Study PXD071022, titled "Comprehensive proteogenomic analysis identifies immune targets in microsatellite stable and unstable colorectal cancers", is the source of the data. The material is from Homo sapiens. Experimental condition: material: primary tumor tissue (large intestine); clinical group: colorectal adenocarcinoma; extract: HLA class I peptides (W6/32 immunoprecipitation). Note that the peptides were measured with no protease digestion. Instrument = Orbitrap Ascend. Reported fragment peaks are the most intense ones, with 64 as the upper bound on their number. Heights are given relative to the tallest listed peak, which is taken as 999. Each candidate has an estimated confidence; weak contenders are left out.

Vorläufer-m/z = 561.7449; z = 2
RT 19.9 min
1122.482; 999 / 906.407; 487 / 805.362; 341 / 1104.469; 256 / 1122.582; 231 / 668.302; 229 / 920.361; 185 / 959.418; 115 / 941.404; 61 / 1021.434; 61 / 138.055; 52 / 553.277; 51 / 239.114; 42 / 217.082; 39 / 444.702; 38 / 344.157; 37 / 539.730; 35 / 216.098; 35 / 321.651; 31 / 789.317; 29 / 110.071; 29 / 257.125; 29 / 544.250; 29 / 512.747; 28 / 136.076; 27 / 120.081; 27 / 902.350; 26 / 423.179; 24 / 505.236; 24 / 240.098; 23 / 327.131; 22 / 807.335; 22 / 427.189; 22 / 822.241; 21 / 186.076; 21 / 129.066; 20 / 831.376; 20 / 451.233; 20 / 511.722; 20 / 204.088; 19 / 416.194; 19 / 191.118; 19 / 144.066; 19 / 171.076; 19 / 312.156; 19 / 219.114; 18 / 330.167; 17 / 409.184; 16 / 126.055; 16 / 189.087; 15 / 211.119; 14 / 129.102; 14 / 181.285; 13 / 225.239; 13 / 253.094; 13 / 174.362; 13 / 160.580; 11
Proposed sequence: TDTHDNTRY 99%
Share of listed intensity explained: 58% | Bond coverage: 6 of 8 | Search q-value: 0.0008 | Protein: Protein patched homolog 1 (PTCH1, Q13635) | Species: Homo sapiens | Neutral mass: 1121.475 Da | Residues the ladder does not order: N6-R8
Fragment ions: 110.071 (immonium H) | 136.076 (immonium Y) | 189.087 (a2) | 217.082 (b2) | 444.702 (y7-18(2+)) | 553.277 (y4) | 668.302 (y5) | 805.362 (y6) | 906.407 (y7) | 941.404 (b8) | 1021.434 (y8) | 1122.482 (prec)